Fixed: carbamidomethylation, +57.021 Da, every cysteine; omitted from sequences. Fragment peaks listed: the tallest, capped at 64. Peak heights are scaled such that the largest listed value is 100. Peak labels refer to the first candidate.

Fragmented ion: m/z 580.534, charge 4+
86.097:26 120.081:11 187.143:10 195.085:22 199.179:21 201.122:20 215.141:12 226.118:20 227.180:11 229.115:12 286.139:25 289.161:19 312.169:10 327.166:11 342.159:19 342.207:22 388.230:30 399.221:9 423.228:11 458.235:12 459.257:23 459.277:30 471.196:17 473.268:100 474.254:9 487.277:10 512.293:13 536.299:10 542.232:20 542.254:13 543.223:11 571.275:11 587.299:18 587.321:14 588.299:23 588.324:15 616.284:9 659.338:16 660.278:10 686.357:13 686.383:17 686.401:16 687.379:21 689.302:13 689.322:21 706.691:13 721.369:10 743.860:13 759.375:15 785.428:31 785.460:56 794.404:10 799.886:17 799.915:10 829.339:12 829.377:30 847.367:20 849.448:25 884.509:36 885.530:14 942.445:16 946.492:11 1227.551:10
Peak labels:
- 473.268: y4
- 587.321: y5
- 686.383: y6
- 785.460: y7
- 884.509: y8
- 195.085: b2
- 342.159: b3
- 471.196: b4
- 542.232: b5
- 689.302: b6
- 847.367: b8
- 829.377: b8-H2O
- 942.445: b9-H2O
- 327.166: int. PQT
- 86.097: imm(L/I)
- 120.081: imm(F)
Candidates:
1) GHFEAFGTLTDCVVVVNPQTK | very strong
PTMs: only the fixed ones
Matched intensity: 37%
Bonds covered: 11 of 20
Observed mass: 2318.107 Da
Order taken from the database: G1-H2, G7-T8, L9-V13, P18-K21

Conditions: Sample species: Homo sapiens. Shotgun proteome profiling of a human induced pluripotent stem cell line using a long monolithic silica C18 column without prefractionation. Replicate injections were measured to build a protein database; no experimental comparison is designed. Sample conditions: material: induced pluripotent stem cells; strain: 32R1-P32. The peptides result from digestion with trypsin. Instrument = TripleTOF 5600.